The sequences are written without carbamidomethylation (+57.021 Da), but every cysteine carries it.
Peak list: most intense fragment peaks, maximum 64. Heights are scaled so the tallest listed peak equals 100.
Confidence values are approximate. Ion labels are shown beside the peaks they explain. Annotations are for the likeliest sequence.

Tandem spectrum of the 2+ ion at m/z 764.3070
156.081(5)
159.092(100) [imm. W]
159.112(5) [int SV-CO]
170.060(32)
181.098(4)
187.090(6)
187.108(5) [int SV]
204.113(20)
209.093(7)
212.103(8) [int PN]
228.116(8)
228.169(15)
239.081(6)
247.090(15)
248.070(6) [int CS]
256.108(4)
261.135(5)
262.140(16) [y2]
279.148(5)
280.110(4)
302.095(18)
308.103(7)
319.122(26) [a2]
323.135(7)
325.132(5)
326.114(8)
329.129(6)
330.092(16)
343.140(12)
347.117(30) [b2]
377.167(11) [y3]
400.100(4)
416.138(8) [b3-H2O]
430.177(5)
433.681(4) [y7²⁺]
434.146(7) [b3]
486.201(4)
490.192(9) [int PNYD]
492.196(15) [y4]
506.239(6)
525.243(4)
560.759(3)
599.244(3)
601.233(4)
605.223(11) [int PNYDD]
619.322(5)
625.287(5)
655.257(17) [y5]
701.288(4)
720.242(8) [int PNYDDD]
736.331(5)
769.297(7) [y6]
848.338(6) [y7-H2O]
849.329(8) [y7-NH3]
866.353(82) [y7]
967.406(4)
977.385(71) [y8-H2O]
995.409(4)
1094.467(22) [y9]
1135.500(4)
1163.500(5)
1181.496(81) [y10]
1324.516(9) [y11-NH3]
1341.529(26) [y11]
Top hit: WCSVT[Formyl]PNYDDDK, 85%
Modifications: formylation on T5 | Bonds covered: 9 of 11 | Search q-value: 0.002 | Observed mass: 1526.599 Da | Stretches of unproven order: V4-T5, D11-K12

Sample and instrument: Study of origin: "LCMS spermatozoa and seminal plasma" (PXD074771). Taxon: Equus caballus. Conditions of this sample: material: seminal plasma. Proteins were cut into peptides with trypsin. MS instrument: Q Exactive HF | fragmentation: HCD.